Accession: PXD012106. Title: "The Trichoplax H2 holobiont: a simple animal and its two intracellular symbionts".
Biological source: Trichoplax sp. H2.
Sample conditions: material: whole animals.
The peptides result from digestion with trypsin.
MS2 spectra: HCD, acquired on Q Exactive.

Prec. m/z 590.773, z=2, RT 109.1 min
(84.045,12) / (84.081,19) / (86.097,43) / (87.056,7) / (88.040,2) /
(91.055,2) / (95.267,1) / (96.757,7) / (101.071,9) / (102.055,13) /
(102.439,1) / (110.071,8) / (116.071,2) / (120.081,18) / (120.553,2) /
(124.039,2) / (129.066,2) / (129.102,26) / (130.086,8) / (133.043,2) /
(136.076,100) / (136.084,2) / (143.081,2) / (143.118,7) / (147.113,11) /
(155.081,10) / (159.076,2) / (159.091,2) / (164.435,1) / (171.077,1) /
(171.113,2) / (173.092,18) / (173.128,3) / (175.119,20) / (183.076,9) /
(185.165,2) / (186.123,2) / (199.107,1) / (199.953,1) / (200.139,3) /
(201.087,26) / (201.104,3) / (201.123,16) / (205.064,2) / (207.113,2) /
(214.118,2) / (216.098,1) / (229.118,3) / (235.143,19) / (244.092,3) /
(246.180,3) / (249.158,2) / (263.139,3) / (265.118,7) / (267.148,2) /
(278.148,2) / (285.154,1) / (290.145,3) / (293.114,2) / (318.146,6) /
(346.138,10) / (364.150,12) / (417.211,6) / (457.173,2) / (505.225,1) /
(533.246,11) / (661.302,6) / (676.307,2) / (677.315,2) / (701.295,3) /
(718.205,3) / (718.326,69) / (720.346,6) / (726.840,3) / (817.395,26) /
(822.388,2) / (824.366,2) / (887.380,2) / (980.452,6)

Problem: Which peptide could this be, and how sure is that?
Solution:
- EAYVGQGWDR (high)

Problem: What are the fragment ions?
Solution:
136.076  imm(Y)
718.326  y6
817.395  y7
201.087  b2
175.119  y1
235.143  YV-CO internal
173.092  a2
102.055  a1
84.045  imm(E-H2O)
364.150  b3
533.246  y4
346.138  b3-H2O
101.071  imm(Q)
183.076  b2-H2O
980.452  y8
661.302  y5
701.295  y6-NH3
263.139  YV internal
290.145  y2
159.091  imm(W)
88.040  imm(D)
285.154  VGQ internal

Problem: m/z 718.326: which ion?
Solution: The m/z 718.326 peak is y6, meaning the last 6 residues (GQGWDR), charge 1+.

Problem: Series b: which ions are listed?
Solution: b2 and b3.